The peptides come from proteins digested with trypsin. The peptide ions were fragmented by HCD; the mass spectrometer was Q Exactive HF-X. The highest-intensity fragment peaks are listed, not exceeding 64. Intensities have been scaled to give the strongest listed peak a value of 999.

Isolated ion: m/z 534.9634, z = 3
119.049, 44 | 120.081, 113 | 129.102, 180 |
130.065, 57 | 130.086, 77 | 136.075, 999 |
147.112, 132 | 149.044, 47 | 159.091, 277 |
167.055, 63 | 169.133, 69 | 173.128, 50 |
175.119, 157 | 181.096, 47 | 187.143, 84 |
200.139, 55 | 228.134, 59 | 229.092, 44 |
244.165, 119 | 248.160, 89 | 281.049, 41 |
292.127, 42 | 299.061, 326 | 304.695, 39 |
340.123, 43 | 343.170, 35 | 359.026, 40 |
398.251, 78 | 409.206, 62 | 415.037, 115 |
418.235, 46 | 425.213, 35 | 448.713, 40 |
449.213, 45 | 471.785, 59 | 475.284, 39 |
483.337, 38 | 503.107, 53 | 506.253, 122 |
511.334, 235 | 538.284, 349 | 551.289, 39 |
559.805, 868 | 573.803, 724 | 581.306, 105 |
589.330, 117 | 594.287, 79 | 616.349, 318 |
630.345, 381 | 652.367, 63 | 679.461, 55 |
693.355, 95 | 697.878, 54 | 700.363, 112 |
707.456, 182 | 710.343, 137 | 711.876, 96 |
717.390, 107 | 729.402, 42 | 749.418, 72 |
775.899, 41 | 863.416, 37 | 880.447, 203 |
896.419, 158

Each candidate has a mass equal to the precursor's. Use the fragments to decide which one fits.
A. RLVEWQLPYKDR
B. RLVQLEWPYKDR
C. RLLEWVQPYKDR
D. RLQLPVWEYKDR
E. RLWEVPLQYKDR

Choice D (RLQLPVWEYKDR).

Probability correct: 99%
What each peak is: 136.08 [Y immonium], 159.09 [W immonium], 175.12 [y(1)], 304.70 [b(5)++], 398.25 [b(3)], 418.24 [y(3)], 448.71 [y(6)++], 449.21 [y(6)++ isotope], 483.34 [a(4)], 511.33 [b(4)], 581.31 [y(4)], 679.46 [a(6)], 707.46 [b(6)], 710.34 [y(5)], 896.42 [y(6)]
Likely interfering peptide: RDAYVSRLNAIYQNNLTK (4+, m/z 535.54): 147.11 [y(1)], 248.16 [y(2)], 343.17 [b(3)], 475.28 [y(4)], 589.33 [y(5)], 717.39 [y(6)], 880.45 [y(7)]